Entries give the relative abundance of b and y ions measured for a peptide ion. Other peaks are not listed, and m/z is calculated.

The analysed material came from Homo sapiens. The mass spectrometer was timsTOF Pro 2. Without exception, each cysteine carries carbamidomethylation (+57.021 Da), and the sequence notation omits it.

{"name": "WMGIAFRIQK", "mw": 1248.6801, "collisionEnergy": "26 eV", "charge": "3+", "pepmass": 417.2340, "peak_list": [[381.735, 69, "y6^2"], [438.277, 91, "y7^2"], [466.787, 96, "y8^2"], [532.308, 28, "y9^2"], [544.357, 100, "y4"], [559.270, 39, "b5"], [691.425, 51, "y5"], [762.462, 62, "y6"], [875.546, 71, "y7"], [932.568, 70, "y8"]]}

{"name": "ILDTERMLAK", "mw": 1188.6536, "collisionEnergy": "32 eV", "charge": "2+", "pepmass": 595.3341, "peak_list": [[342.202, 20, "b3"], [728.394, 33, "b6"], [747.418, 31, "y6"], [848.466, 23, "y7"], [859.434, 21, "b7"], [963.493, 100, "y8"], [972.518, 27, "b8"], [1043.555, 25, "b9"], [1076.577, 19, "y9"]]}

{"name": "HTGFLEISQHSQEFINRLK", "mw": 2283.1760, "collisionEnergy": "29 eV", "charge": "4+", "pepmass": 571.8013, "peak_list": [[239.114, 17, "b2"], [260.197, 21, "y2"], [296.135, 41, "b3"], [322.216, 25, "y5^2"], [343.169, 23, "b6^2"], [395.750, 26, "y6^2"], [416.298, 18, "y3"], [443.204, 100, "b4"], [507.256, 26, "b9^2"], [530.341, 70, "y4"], [556.288, 40, "b5"], [567.817, 27, "y9^2"], [575.786, 5, "b10^2"], [619.302, 28, "b11^2"], [636.346, 28, "y10^2"], [643.425, 46, "y5"], [683.331, 38, "b12^2"], [685.330, 30, "b6"], [700.376, 17, "y11^2"], [743.892, 51, "y12^2"], [747.852, 36, "b13^2"], [790.493, 21, "y6"], [798.414, 26, "b7"], [800.434, 54, "y13^2"], [821.386, 21, "b14^2"], [864.955, 21, "y14^2"], [919.536, 9, "y7"], [921.497, 24, "y15^2"], [1013.505, 17, "b9"], [1047.595, 6, "y8"], [1134.627, 20, "y9"], [1599.860, 7, "y13"]]}

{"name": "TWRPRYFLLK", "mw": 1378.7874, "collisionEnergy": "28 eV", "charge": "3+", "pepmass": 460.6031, "peak_list": [[288.134, 74, "b2"], [430.730, 39, "b6^2"], [444.235, 39, "b3"], [468.787, 79, "y7^2"], [504.264, 100, "b7^2"], [520.349, 29, "y4"], [560.806, 91, "b8^2"], [617.348, 92, "b9^2"], [639.877, 44, "y9^2"], [683.413, 20, "y5"], [936.567, 30, "y7"], [1007.521, 52, "b7"], [1120.605, 32, "b8"]]}

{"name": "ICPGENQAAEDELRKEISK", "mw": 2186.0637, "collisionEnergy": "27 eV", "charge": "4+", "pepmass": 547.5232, "peak_list": [[234.145, 20, "y2"], [274.122, 22, "b2"], [347.229, 28, "y3"], [428.196, 28, "b4"], [437.279, 26, "y7^2"], [501.801, 31, "y8^2"], [557.239, 53, "b5"], [559.314, 25, "y9^2"], [623.836, 33, "y10^2"], [659.354, 55, "y11^2"], [671.282, 14, "b6"], [694.873, 100, "y12^2"], [758.902, 25, "y13^2"], [760.468, 29, "y6"], [799.340, 10, "b7"], [870.377, 12, "b8"], [873.552, 8, "y7"], [880.445, 32, "y15^2"], [908.955, 23, "y16^2"], [1002.594, 9, "y8"]]}

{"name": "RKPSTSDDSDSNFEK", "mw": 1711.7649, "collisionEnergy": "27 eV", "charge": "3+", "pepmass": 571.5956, "peak_list": [[285.203, 47, "b2"], [386.701, 60, "b7^2"], [423.224, 81, "y3"], [444.215, 41, "b8^2"], [471.196, 42, "y8^2"], [487.731, 92, "b9^2"], [537.267, 100, "y4"], [545.244, 49, "b10^2"], [570.336, 52, "b5"], [572.225, 8, "y10^2"], [622.749, 72, "y11^2"], [645.781, 67, "b12^2"], [657.368, 49, "b6"], [719.316, 58, "b13^2"], [739.326, 10, "y6"], [783.837, 36, "b14^2"], [826.358, 19, "y7"], [887.422, 24, "b8"], [941.385, 26, "y8"], [1056.412, 32, "y9"], [1143.444, 41, "y10"], [1244.491, 31, "y11"]]}

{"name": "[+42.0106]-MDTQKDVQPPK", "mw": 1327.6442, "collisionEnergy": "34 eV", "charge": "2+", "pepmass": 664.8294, "peak_list": [[244.166, 34, "y2"], [341.218, 100, "y3"], [390.133, 42, "b3"], [518.192, 65, "b4"], [568.345, 28, "y5"], [683.372, 31, "y6"], [761.313, 34, "b6"], [811.467, 68, "y7"], [860.382, 55, "b7"], [939.526, 38, "y8"], [988.440, 52, "b8"], [1040.573, 39, "y9"], [1085.493, 20, "b9"], [1155.600, 14, "y10"]]}

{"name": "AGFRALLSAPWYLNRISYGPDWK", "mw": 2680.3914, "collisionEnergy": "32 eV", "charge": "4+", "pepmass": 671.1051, "peak_list": [[308.682, 24, "b6^2"], [333.192, 34, "y2"], [448.219, 32, "y3"], [492.785, 43, "b10^2"], [503.272, 38, "b5"], [585.825, 50, "b11^2"], [602.293, 23, "y5"], [616.357, 42, "b6"], [674.854, 36, "y11^2"], [729.441, 48, "b7"], [756.386, 42, "y12^2"], [816.473, 23, "b8"], [849.425, 28, "y13^2"], [852.389, 4, "y7"], [887.510, 48, "b9"], [897.952, 100, "y14^2"], [959.028, 49, "b17^2"]]}

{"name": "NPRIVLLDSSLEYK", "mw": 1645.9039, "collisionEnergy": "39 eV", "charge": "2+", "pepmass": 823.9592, "peak_list": [[310.176, 100, "y2"], [439.219, 52, "y3"], [481.288, 30, "b4"], [552.303, 30, "y4"], [580.357, 40, "b5"], [693.441, 46, "b6"], [726.367, 56, "y6"], [806.525, 41, "b7"], [921.552, 5, "b8"], [954.478, 37, "y8"], [1008.584, 11, "b9"], [1067.562, 36, "y9"], [1095.616, 5, "b10"], [1208.700, 44, "b11"], [1279.714, 26, "y11"], [1337.742, 49, "b12"]]}

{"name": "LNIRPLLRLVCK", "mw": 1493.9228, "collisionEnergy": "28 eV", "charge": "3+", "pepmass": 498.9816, "peak_list": [[307.143, 61, "y2"], [406.212, 37, "y3"], [488.824, 98, "b8^2"], [497.319, 87, "b4"], [499.813, 83, "y8^2"], [519.296, 35, "y4"], [545.366, 100, "b9^2"], [594.901, 70, "b10^2"], [634.405, 55, "y10^2"], [674.916, 41, "b11^2"], [675.397, 62, "y5"], [691.427, 60, "y11^2"], [707.456, 12, "b6"], [976.641, 49, "b8"], [998.618, 41, "y8"]]}

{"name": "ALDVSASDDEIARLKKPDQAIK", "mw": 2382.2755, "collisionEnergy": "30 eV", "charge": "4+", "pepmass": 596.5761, "peak_list": [[300.155, 100, "b3"], [331.234, 40, "y3"], [336.190, 36, "y6^2"], [459.293, 41, "y4"], [464.285, 44, "y8^2"], [634.396, 32, "y11^2"], [671.372, 46, "y6"], [690.938, 36, "y12^2"], [755.459, 46, "y13^2"], [799.467, 32, "y7"], [812.973, 20, "y14^2"], [870.486, 39, "y15^2"], [914.002, 53, "y16^2"], [949.521, 70, "y17^2"], [993.037, 56, "y18^2"]]}

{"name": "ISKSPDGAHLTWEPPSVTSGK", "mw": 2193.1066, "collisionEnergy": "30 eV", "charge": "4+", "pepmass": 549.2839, "peak_list": [[291.166, 70, "y3"], [314.669, 67, "b6^2"], [329.218, 99, "b3"], [338.187, 94, "y7^2"], [386.714, 87, "y8^2"], [392.214, 58, "y4"], [416.250, 94, "b4"], [491.282, 40, "y5"], [503.769, 59, "b10^2"], [544.275, 18, "y10^2"], [554.293, 47, "b11^2"], [578.314, 43, "y6"], [647.333, 100, "b12^2"], [651.340, 75, "y12^2"], [675.367, 79, "y7"], [711.854, 24, "b13^2"], [755.388, 60, "y14^2"], [772.420, 59, "y8"], [841.413, 24, "y16^2"], [852.423, 62, "b16^2"], [893.448, 20, "b9"], [1006.532, 27, "b10"], [1024.508, 5, "b20^2"]]}

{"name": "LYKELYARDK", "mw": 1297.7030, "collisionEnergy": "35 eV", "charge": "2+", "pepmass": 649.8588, "peak_list": [[405.250, 7, "b3"], [418.241, 78, "y3"], [489.278, 100, "y4"], [534.292, 54, "b4"], [647.376, 40, "b5"], [652.341, 89, "y5"], [765.425, 76, "y6"], [894.468, 55, "y7"], [1022.563, 59, "y8"], [1037.578, 57, "b8"], [1152.605, 37, "b9"], [1185.626, 47, "y9"]]}